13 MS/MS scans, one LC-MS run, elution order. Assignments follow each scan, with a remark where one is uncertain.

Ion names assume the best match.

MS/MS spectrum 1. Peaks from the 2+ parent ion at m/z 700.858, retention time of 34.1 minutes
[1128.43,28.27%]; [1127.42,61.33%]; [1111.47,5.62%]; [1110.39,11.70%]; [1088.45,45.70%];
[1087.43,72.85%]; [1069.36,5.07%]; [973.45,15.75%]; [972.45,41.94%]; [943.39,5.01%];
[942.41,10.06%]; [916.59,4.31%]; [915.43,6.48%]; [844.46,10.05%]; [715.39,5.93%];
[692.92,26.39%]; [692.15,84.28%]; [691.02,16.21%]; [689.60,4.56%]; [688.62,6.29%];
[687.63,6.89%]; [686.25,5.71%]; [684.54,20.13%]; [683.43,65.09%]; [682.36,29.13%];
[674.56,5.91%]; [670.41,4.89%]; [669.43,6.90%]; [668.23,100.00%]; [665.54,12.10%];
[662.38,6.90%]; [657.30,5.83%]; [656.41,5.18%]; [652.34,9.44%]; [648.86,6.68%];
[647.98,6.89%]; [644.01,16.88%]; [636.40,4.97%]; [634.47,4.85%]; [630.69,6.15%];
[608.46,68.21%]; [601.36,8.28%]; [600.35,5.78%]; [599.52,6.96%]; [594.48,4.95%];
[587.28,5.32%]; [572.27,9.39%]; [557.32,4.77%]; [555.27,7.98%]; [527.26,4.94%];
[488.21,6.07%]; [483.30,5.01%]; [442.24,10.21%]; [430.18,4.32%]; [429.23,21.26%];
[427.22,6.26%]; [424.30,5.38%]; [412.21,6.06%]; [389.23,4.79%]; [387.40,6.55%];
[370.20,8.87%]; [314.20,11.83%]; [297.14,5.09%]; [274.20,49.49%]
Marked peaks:
- y2 +VR, 274.20
- y3 +D, 389.23
- y4 +V, 488.21
- y5 +V, 587.28
- y6 +Q, 715.39
- y7 +E, 844.46
- y8 +A, 915.43
- y9 +G, 972.45
- y10 +N[Deamidated], 1087.43
- y11²⁺ +K, 608.46
- y12²⁺ +A, 644.01
- b3 +NAK, 314.20
- b4 +N[Deamidated], 429.23
- b6 +GA, 557.32
- b7 +E, 686.25
- b11, 1127.42
- b3-NH3, 297.14
- b4-NH3, 412.21
- b7-H2O, 668.23
- p-H2O²⁺, 692.15
- b4+i, 430.18
- y8+i, 916.59
- y9+i, 973.45
- y10+i, 1088.45
- b11+i, 1128.43
Putative peptide: NAKN[Deamidated]GAEQVVDVR [near certain, 99%]

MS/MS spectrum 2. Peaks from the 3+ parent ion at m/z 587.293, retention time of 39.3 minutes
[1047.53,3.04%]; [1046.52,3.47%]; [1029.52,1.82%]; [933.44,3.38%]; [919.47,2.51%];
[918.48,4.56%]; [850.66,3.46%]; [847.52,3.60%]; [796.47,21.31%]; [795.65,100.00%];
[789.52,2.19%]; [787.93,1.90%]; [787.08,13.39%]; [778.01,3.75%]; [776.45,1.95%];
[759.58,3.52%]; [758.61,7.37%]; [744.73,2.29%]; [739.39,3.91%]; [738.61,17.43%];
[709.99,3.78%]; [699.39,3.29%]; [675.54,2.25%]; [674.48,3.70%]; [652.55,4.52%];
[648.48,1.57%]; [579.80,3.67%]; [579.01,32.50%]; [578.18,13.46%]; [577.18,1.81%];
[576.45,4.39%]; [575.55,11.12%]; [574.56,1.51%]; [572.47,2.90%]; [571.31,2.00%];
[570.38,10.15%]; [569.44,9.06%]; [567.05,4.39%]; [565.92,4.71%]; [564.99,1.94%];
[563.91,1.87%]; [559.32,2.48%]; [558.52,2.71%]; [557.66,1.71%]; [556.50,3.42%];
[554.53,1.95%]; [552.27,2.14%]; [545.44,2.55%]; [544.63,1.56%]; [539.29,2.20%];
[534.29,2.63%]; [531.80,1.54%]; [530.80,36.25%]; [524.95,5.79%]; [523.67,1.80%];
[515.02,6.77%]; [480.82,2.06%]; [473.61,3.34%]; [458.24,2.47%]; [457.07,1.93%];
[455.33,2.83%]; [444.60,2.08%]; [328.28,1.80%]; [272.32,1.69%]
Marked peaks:
- y4, 458.24
- y13²⁺, 709.99
- y14²⁺ +G, 738.61
- y15²⁺ +N, 795.65
- y15³⁺, 530.80
Putative peptide: AVNGDC[Propionamide]TTTIVVGHSSK [very likely, 85%]; or something else [long shot, 15%]

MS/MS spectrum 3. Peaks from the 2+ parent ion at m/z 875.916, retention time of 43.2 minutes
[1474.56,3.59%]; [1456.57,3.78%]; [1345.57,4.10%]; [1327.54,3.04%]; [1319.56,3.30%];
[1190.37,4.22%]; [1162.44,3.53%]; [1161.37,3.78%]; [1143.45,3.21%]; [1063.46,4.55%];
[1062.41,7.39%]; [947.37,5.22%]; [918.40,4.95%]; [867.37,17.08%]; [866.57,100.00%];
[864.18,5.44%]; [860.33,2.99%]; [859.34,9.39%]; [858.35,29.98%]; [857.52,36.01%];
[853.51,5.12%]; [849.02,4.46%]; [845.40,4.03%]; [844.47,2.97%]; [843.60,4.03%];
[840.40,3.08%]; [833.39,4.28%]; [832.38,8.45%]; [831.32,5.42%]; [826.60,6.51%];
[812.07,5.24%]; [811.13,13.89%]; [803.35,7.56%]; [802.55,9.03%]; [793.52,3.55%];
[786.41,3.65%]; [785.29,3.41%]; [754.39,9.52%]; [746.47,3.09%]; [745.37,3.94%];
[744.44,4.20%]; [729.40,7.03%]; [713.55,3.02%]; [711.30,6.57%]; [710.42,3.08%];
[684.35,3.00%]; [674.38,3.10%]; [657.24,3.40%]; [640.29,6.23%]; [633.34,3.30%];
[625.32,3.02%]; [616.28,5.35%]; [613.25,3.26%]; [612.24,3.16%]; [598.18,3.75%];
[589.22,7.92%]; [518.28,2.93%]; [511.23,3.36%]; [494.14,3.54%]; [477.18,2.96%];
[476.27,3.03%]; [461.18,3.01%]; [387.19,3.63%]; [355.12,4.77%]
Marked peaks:
- y4, 518.28
- y5 +A, 589.22
- y7 +KD, 832.38
- y8 +D, 947.37
- y9 +D, 1062.41
- y11 +EK, 1319.56
- y13²⁺ +GM, 754.39
- y14²⁺ +L, 811.13
- b7, 803.35
- b8 +D, 918.40
- b10 +KD, 1161.37
- b12 +AI, 1345.57
- b13 +E, 1474.56
- y3-H2O, 387.19
- b7-H2O, 785.29
- b10-H2O, 1143.45
- b12-H2O, 1327.54
- b13-H2O, 1456.57
- b14²⁺ or y14-NH3²⁺, 802.55
- p-H2O²⁺, 866.57
- y7+i, 833.39
- y9+i, 1063.46
Putative peptide: ELGMEKDDKDAIEEK picked at isotope +1 [near certain, 99%]

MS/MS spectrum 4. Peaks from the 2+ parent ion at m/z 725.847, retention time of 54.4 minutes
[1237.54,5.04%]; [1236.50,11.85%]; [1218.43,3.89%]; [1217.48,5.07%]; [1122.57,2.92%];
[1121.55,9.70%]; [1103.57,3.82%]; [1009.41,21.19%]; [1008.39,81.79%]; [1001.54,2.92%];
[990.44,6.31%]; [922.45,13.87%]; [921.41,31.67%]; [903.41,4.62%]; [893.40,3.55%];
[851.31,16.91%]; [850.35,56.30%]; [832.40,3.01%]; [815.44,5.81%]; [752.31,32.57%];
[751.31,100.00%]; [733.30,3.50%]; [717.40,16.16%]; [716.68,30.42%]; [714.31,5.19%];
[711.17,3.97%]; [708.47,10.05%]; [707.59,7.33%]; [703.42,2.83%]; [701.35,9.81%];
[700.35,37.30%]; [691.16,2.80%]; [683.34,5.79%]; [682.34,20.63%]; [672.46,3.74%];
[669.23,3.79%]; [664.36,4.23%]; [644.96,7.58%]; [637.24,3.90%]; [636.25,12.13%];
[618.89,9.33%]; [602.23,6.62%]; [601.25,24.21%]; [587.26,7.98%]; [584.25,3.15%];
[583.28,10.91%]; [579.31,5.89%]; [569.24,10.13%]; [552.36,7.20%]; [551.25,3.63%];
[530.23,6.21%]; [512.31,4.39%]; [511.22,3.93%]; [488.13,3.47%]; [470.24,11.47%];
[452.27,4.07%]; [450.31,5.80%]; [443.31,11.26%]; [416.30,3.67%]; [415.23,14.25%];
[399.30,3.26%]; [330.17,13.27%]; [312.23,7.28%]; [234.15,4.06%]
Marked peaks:
- y2 +SK, 234.15
- y4 +TD, 450.31
- y5 +E, 579.31
- y6 +G, 636.25
- y7 +N[Deamidated], 751.31
- y8 +V, 850.35
- y9 +A, 921.41
- y10 +S, 1008.39
- y11 +I, 1121.55
- y12 +D, 1236.50
- y12²⁺, 618.89
- b3 +LTD, 330.17
- b4 +I, 443.31
- b5 +S, 530.23
- b6 +A, 601.25
- b7 +V, 700.35
- b8 +N[Deamidated], 815.44
- b10 +GE, 1001.54
- b12 +TD, 1217.48
- y7-H2O, 733.30
- y8-H2O, 832.40
- y9-H2O, 903.41
- y10-H2O, 990.44
- y11-H2O, 1103.57
- b3-H2O, 312.23
- b5-H2O, 512.31
- b6-H2O, 583.28
- b7-H2O, 682.34
- a4, 415.23
- a7, 672.46
- p-H2O²⁺, 716.68
- b6+i, 602.23
- y6+i, 637.24
- b7-H2O+i, 683.34
- b7+i, 701.35
- y7+i, 752.31
- y8+i, 851.31
- y9+i, 922.45
- y10+i, 1009.41
- y11+i, 1122.57
- y12+i, 1237.54
Putative peptide: LTDISAVN[Deamidated]GETDSK [near certain, 99%]

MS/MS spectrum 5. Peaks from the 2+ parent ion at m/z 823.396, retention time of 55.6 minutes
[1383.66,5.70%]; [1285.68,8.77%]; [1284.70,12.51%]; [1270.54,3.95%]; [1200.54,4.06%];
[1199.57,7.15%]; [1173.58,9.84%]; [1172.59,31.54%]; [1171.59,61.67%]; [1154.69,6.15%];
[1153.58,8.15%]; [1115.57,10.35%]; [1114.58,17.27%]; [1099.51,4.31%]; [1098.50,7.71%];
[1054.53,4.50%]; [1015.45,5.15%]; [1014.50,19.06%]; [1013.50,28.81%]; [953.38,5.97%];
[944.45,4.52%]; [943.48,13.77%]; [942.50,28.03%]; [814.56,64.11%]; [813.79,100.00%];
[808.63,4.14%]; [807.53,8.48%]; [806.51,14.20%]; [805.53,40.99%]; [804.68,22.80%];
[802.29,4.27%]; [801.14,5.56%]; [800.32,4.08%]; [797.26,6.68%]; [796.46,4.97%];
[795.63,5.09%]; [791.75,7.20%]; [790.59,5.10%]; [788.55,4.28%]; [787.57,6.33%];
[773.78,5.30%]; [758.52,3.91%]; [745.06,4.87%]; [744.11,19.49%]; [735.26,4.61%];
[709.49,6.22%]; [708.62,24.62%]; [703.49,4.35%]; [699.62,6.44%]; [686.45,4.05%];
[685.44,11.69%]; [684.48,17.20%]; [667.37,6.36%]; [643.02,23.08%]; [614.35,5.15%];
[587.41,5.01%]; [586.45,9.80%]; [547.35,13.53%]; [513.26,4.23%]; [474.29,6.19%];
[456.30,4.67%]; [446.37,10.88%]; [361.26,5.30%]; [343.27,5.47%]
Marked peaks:
- y4, 446.37
- y5 +T, 547.35
- y6 +H, 684.48
- y8 +EE, 942.50
- y9 +A, 1013.50
- y10 +T, 1114.58
- y11 +G, 1171.59
- y11²⁺, 586.45
- y12 +L, 1284.70
- y12²⁺, 643.02
- y13²⁺ +M, 708.62
- y14²⁺ +A, 744.11
- b4, 361.26
- b5 +L, 474.29
- b8 +GTA, 703.49
- b11 +EEH, 1098.50
- b12 +T, 1199.57
- b13 +A, 1270.54
- b14 +L, 1383.66
- y6-NH3, 667.37
- y11-H2O, 1153.58
- b4-H2O, 343.27
- b5-H2O, 456.30
- b6-H2O, 513.26
- b7-H2O, 614.35
- p-H2O²⁺, 813.79
- y9+i, 1014.50
- b11+i, 1099.51
- y10+i, 1115.57
- y11-H2O+i, 1154.69
- y11+i, 1172.59
- b12+i, 1200.54
- y12+i, 1285.68
Putative peptide: SAAMLGTAEEHTALSR picked at isotope +1 [very likely, 90%]

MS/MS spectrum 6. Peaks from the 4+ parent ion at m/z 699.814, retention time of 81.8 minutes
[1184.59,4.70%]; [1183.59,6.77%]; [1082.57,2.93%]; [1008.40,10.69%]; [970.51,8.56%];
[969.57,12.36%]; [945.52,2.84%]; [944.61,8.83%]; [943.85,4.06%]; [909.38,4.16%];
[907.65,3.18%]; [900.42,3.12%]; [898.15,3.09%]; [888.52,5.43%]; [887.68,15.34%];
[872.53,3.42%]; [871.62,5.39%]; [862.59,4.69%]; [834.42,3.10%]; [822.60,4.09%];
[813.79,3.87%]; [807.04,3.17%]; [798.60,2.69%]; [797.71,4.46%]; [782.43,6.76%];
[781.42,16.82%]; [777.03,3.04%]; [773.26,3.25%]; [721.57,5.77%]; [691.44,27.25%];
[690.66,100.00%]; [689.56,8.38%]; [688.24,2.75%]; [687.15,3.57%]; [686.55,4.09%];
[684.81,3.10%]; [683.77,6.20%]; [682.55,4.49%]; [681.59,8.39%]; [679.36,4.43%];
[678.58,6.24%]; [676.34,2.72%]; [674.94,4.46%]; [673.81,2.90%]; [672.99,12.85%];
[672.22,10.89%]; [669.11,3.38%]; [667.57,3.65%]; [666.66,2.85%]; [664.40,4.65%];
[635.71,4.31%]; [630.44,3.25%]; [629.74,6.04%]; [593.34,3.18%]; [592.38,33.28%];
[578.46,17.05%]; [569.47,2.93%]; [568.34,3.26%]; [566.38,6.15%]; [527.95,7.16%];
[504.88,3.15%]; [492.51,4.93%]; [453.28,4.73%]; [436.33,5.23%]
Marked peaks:
- y4, 566.38
- y6 +SQ, 781.42
- y7 +Q, 909.38
- y13²⁺, 807.04
- y14²⁺ +E, 871.62
- b9, 1183.59
- b14²⁺, 887.68
- b16²⁺ +LQ, 1008.40
- b9²⁺ or b14³⁺, 592.38
- y6+i, 782.43
- b9+i, 1184.59
Putative peptide: C[Carbamidomethyl]QIHEEWAEGKEEM[Oxidation]LQSQDYLR picked at isotope +1 [likely, 80%]; or something else [long shot, 20%]

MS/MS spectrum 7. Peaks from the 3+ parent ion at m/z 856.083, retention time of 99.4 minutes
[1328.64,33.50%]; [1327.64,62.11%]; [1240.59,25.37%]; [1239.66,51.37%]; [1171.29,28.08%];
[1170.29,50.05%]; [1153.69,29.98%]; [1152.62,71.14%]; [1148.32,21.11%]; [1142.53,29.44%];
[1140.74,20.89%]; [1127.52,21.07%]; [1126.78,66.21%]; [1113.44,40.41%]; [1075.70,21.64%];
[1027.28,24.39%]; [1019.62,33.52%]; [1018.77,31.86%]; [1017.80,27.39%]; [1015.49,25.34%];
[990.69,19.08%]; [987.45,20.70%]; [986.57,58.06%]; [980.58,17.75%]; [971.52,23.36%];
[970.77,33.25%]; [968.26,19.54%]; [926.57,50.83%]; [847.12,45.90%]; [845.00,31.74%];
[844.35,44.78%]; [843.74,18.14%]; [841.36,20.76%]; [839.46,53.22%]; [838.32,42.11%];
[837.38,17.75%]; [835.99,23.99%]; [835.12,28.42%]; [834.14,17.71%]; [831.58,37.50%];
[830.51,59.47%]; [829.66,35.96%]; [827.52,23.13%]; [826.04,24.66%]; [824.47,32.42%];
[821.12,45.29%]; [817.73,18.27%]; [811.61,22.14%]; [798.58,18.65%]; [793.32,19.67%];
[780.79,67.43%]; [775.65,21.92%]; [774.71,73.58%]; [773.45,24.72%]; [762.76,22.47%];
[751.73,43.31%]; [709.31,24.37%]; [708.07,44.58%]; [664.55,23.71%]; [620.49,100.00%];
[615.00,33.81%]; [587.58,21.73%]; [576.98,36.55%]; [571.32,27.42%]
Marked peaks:
- y8, 926.57
- y10 +PE, 1152.62
- y10²⁺, 576.98
- y11 +S, 1239.66
- y11²⁺, 620.49
- y20²⁺, 1113.44
- b8, 844.35
- b11²⁺ +E[Methyl]QL, 615.00
- b12 +V, 1327.64
- b12²⁺, 664.55
- b13²⁺ +S, 708.07
- b15²⁺ +PE, 821.12
- b21²⁺, 1148.32
- y17²⁺ or b18²⁺, 990.69
- y10+i, 1153.69
- y11+i, 1240.59
- b12+i, 1328.64
Putative peptide: NVQGMGPC[Carbamidomethyl]E[Methyl]QLVSPEPEISVEPR [long shot, 35%]; or something else [likely, 65%]

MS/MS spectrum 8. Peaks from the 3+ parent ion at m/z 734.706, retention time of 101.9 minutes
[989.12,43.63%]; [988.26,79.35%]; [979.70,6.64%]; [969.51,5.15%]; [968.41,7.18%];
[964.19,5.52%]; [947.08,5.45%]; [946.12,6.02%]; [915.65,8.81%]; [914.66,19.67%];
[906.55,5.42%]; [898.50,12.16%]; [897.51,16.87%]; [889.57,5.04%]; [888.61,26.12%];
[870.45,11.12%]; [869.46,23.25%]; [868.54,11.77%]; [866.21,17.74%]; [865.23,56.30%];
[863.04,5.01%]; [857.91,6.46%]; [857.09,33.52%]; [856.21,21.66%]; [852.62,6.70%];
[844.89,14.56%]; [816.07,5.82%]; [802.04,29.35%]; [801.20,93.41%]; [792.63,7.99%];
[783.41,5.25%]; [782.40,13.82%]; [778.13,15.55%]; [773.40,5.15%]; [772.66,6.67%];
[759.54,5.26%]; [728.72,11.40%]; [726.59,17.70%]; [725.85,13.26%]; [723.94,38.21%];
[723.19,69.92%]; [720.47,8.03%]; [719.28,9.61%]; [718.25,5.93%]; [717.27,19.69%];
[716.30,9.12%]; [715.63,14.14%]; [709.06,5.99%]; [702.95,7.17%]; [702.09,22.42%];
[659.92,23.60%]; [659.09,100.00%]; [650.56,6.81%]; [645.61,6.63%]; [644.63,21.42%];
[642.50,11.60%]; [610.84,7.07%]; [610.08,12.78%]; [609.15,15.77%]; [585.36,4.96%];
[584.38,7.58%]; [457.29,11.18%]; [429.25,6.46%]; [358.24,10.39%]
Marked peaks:
- y7, 782.40
- y8 +N[Deamidated], 897.51
- y9 +A, 968.41
- y13²⁺, 715.63
- y14²⁺ +N, 772.66
- y15²⁺ +G, 801.20
- y16²⁺ +Q, 865.23
- y17²⁺ +V, 914.66
- y18²⁺ +F, 988.26
- b7, 773.40
- b3-NH3, 358.24
- b4-NH3, 457.29
- b5-H2O, 584.38
- b8-H2O, 868.54
- b8-NH3, 869.46
- y12²⁺ or y18³⁺, 659.09
- p-H2O³⁺, 728.72
- y7+i, 783.41
- b8-NH3+i, 870.45
- y8+i, 898.50
- y9+i, 969.51
Putative peptide: QVFVQGNIPNHAN[Deamidated]GFGINFK [likely, 80%]; or QVFVQGNIPNHANGFGIN[Deamidated]FK [long shot, 10%]
Positional isomers that this scan does not fully resolve.

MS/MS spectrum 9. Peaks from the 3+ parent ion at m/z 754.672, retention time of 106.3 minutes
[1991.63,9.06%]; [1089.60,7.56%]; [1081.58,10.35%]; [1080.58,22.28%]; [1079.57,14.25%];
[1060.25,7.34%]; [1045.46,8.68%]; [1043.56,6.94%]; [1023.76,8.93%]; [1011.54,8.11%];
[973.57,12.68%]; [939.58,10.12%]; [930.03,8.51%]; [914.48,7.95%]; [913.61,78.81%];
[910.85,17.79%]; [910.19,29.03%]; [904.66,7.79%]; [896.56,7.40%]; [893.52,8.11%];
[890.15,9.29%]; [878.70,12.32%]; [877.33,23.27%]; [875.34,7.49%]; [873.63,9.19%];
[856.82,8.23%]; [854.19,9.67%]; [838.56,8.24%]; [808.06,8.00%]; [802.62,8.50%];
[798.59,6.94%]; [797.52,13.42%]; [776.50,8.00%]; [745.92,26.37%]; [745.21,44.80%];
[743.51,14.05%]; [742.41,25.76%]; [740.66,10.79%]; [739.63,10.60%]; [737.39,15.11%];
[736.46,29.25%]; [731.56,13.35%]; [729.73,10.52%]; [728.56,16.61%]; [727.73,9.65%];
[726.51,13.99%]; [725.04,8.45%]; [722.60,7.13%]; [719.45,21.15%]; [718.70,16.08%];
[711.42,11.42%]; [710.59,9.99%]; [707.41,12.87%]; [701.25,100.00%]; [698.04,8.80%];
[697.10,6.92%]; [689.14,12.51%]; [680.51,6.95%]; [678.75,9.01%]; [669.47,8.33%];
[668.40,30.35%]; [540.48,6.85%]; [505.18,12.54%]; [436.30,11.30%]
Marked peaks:
- y4, 505.18
- y5 +Y, 668.40
- y7 +DL, 896.56
- y15²⁺, 913.61
- y18²⁺ +PPV, 1060.25
- b5, 436.30
- b8 +PDQ, 776.50
- b9 +V, 875.34
- b14²⁺, 740.66
- b15²⁺ +L, 797.52
- y15-H2O²⁺, 904.66
- y8 or y17²⁺, 1011.54
- y5+i, 669.47
Putative peptide: AAPPVPDQVDEMDDLYDNTR picked at isotope +1 [very likely, 90%]

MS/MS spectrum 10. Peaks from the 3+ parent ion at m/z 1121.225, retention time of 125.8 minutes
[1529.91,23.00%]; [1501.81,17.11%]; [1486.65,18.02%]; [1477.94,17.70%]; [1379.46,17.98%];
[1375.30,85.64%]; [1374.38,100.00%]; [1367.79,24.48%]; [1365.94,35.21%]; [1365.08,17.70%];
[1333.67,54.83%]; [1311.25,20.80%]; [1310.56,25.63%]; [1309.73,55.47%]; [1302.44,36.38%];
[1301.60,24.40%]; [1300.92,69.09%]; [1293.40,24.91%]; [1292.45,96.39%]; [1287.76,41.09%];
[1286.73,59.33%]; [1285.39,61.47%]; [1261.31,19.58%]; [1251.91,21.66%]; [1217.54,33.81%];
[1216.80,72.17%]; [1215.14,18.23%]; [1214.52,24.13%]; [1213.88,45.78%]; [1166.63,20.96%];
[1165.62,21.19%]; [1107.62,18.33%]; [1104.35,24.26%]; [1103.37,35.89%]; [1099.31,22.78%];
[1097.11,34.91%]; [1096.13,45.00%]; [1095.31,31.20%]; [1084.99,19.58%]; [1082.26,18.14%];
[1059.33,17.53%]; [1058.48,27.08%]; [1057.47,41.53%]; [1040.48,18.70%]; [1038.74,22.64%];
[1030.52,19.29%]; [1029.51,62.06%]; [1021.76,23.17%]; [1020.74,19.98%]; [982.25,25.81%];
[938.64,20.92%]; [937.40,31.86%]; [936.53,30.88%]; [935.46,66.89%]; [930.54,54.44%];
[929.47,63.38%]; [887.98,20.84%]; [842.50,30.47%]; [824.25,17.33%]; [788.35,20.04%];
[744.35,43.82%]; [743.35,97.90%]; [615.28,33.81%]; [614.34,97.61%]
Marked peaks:
- y5, 614.34
- y6 +E, 743.35
- y7 +V, 842.50
- y8 +S, 929.47
- y9 +Q, 1057.47
- y21²⁺, 1213.88
- b6, 788.35
- b7 +F, 935.46
- b12, 1501.81
- b14²⁺ +C[Carbamidomethyl]I, 887.98
- b16²⁺ +TS, 982.25
- b17²⁺ +I, 1038.74
- b18²⁺ +D, 1096.13
- b20²⁺ +IQ, 1216.80
- b22²⁺ +SV, 1309.73
- b23²⁺ +E, 1374.38
- b26²⁺ +PVD, 1529.91
- y9-NH3, 1040.48
- y5+i, 615.28
- y6+i, 744.35
- b7+i, 936.53
- y9+i, 1058.48
Putative peptide: VREQFQFPQNNLC[Carbamidomethyl]ITSIDIQSVEPVDQR picked at isotope +1 [near certain, 98%]

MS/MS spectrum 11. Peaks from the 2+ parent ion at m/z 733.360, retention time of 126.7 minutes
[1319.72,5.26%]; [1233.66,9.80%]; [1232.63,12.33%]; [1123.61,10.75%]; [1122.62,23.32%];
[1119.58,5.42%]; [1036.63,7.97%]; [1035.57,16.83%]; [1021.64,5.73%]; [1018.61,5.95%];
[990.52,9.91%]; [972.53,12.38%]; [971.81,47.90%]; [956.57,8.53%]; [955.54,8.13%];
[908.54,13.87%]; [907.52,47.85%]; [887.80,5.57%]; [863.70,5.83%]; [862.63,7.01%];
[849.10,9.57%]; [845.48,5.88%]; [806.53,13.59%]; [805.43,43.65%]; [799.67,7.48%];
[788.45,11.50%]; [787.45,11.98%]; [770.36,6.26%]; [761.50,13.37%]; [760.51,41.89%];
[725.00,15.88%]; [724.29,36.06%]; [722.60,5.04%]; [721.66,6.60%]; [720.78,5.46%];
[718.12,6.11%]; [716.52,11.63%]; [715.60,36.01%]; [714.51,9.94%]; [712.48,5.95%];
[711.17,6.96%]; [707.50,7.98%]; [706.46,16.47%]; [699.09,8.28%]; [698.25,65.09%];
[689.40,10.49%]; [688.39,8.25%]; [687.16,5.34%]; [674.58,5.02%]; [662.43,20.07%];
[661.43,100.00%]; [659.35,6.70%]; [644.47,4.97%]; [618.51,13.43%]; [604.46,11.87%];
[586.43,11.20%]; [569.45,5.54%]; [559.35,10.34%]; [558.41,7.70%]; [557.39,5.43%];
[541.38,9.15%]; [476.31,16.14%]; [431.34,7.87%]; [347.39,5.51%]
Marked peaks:
- y3 +LSK, 347.39
- y4 +E, 476.31
- y5 +Q, 604.46
- y6 +G, 661.43
- y7 +V, 760.51
- y8 +F, 907.52
- y9 +Q, 1035.57
- y10 +S, 1122.62
- y11²⁺ +L, 618.51
- b4, 431.34
- b5 +Q, 559.35
- b6 +F, 706.46
- b7 +V, 805.43
- b9 +GQ, 990.52
- b10 +E, 1119.58
- b11 +L, 1232.63
- b12 +S, 1319.72
- y5-H2O, 586.43
- y6-NH3, 644.47
- y9-NH3, 1018.61
- b5-H2O, 541.38
- b6-H2O, 688.39
- b6-NH3, 689.40
- b7-H2O, 787.45
- b8-NH3, 845.48
- b9-H2O, 972.53
- p-H2O²⁺, 724.29
- y6+i, 662.43
- b6+i, 707.50
- y7+i, 761.50
- b7+i, 806.53
- y8+i, 908.54
- y9+i, 1036.63
- y10+i, 1123.61
- b11+i, 1233.66
Putative peptide: N[Deamidated]DLSQFVGQELSK [near certain, 98%]

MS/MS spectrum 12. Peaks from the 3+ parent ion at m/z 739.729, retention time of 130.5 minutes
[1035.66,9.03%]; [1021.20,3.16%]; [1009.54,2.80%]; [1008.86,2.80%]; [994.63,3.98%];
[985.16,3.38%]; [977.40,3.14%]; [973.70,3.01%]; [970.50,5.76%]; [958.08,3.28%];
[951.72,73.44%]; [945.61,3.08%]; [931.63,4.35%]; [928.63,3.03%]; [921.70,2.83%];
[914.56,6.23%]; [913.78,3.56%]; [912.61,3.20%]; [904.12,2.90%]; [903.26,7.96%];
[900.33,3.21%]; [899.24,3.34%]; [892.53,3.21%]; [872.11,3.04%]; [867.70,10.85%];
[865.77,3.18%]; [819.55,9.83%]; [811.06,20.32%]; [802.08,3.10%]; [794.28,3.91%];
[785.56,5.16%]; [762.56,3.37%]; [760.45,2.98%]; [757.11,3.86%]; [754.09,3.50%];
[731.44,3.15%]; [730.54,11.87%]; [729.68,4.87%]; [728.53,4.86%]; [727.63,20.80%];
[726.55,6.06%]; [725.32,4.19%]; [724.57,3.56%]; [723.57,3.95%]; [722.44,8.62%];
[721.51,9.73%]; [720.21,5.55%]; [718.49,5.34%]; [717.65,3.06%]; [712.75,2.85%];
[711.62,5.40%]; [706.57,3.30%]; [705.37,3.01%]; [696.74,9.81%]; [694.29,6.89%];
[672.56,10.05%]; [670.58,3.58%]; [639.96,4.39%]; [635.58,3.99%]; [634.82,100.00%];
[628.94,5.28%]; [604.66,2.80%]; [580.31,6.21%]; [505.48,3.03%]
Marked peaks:
- y5, 580.31
- y8 +FAN, 912.61
- y9 +P, 1009.54
- y15²⁺, 867.70
- y17²⁺ +PA, 951.72
- y17³⁺, 634.82
- y18³⁺ +L, 672.56
- b15²⁺, 819.55
Putative peptide: DSLPAIND[Methyl]VRLPFANPPNPR [toss-up, 45%]; or DSLPAINDVR[Methyl]LPFANPPNPR [toss-up, 40%]; or something else [long shot, 15%]
Positional isomers that this scan does not fully resolve.

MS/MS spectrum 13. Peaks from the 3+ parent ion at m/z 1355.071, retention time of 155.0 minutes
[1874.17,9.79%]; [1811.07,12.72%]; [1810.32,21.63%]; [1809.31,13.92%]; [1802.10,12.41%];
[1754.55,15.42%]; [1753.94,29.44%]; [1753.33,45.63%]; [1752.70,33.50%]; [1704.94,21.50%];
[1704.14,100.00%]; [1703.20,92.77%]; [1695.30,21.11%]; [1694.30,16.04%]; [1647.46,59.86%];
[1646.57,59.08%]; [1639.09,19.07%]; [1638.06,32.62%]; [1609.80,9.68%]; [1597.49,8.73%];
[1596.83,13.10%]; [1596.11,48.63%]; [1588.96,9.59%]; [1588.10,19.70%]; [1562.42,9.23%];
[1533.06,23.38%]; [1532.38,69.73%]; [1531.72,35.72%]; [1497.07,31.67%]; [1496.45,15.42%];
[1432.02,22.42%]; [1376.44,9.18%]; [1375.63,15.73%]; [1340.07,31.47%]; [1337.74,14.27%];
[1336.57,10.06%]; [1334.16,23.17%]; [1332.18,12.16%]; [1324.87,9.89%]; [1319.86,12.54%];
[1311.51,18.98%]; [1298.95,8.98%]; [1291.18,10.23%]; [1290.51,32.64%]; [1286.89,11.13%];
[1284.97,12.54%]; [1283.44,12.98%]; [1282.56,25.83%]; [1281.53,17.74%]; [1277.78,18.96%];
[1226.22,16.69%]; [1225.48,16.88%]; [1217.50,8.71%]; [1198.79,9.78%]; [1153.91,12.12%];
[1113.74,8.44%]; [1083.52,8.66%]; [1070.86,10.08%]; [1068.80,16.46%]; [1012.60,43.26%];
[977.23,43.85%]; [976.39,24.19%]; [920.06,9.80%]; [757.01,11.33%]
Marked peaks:
- y14²⁺, 757.01
- y18²⁺, 977.23
- y19²⁺ +A, 1012.60
- y24²⁺, 1226.22
- y25²⁺ +E, 1290.51
- y26²⁺ +V, 1340.07
- y27²⁺ +A, 1375.63
- y29²⁺ +EI, 1497.07
- y30²⁺ +A, 1532.38
- y31²⁺ +Q, 1596.11
- y33²⁺ +LT, 1703.20
- y34²⁺ +V, 1753.33
- b33²⁺ or y33-H2O²⁺, 1694.30
Putative peptide: NTTQLVLTQAEIAVEGSGLLAPQ[Deamidated]TIDISSPIKPGDEVKK picked at isotope +1 [likely, 80%]; or NTTQLVLTQAEIAVEGSGLLAPQTIDISSPIKPGDEVKK picked at isotope +2 [long shot, 10%]; or something else [long shot, 10%]
The extra dalton could be deamidation or an isotope peak.

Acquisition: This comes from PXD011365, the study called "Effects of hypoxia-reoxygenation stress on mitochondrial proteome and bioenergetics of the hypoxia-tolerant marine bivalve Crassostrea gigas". The sample under study is from Magallana gigas. The sample was digested using trypsin. Acquired with CID fragmentation. Expect fragment mass errors of up to 0.5 m/z.